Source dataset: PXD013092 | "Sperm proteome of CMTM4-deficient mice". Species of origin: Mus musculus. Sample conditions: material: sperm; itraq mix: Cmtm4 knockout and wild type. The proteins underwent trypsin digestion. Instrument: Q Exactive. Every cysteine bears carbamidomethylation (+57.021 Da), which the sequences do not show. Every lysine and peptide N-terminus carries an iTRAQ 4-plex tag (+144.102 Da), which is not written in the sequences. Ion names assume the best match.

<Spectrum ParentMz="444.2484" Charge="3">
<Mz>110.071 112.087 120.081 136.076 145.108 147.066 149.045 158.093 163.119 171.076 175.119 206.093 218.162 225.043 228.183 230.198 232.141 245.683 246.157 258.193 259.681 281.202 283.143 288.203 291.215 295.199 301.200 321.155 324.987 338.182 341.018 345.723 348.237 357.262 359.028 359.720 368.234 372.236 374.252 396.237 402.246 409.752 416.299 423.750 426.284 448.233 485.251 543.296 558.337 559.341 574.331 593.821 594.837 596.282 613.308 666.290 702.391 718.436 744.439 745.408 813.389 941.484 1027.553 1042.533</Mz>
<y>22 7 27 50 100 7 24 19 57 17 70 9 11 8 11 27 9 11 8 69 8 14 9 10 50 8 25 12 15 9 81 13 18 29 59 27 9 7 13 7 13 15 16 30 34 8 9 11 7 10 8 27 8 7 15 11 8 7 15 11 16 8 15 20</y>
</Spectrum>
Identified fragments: immonium R-NH3 (112.087); immonium F (120.081); immonium Y (136.076); whole tag (145.108); y1-NH3 (158.093); y1 (175.119); a1 (218.162); b1 (246.157); b2²⁺ (259.681); b3²⁺ (295.199); y2-NH3 (321.155); y2 (338.182); b4²⁺ (359.720); b5²⁺ (423.750); y3 (485.251); y7²⁺ (543.296); y4-NH3 (596.282); y4 (613.308); b4 (718.436); y6 (813.389)
Sequence: TKAEQFYR 0.99
Modifications: only the fixed ones
Formula: C55[13C]6H95N15[15N]2O16
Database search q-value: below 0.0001
Source protein: 2-oxoglutarate dehydrogenase-like, mitochondrial (Ogdhl, E9Q7L0)
Protein positions: 394-401
Neutral mass: 1329.723 Da
Order not fixed by the main ion series: none